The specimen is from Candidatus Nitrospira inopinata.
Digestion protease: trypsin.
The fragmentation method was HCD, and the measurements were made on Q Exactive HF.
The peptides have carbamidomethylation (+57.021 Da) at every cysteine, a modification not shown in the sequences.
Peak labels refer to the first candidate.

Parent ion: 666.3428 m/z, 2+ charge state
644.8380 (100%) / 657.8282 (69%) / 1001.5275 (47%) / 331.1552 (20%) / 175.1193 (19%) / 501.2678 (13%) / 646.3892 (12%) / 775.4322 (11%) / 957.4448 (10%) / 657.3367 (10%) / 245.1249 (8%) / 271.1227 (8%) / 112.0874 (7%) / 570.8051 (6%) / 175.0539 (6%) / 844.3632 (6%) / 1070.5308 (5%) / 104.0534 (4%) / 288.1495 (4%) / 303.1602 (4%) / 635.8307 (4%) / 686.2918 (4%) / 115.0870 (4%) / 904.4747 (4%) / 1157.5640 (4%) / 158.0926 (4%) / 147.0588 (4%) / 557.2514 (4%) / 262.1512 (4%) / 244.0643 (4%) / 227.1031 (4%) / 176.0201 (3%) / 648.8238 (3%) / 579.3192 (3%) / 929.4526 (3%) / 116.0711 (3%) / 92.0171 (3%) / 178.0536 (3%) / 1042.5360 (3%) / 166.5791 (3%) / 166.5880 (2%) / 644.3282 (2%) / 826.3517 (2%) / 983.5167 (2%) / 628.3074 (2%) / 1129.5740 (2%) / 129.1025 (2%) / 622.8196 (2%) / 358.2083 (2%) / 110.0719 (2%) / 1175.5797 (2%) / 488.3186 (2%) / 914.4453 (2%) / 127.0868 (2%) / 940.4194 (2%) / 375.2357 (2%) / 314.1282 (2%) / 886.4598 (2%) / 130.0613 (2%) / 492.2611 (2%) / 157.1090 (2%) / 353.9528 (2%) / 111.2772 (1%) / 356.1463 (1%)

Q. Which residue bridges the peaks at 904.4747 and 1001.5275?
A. It works out to 97.0528, which fits proline (P) (residue mass 97.0528).

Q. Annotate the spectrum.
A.
ion	m/z
M immonium	104.0534
R-17 immonium	112.0874
a1	147.0588
y1-18	157.1090
y1-17	158.0926
b1	175.0539
y1	175.1193
int PE	227.1031
y2-17	245.1249
y2	262.1512
a2	303.1602
b2-17	314.1282
b2	331.1552
int PEE	356.1463
y3-17	358.2083
y3	375.2357
y4	488.3186
y9-18^2	492.2611
y9^2	501.2678
b4	557.2514
y10-17^2	570.8051
y10^2	579.3192
y6	646.3892
prec-18^2	657.3367
prec-17^2	657.8282
b5	686.2918
y7	775.4322
b7-18	826.3517
b7	844.3632
y8-18	886.4598
y8	904.4747
a8	929.4526
b8-17	940.4194
b8	957.4448
y9-18	983.5167
y9	1001.5275
a9	1042.5360
b9	1070.5308
a10	1129.5740
b10	1157.5640

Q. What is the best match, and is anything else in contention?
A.
1) (carb)-MRPEEGTLISR [0.90]

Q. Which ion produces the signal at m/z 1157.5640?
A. m/z: 1157.5640 | Ion: b10 | Description: the first 10 residues (MRPEEGTLIS), charge 1+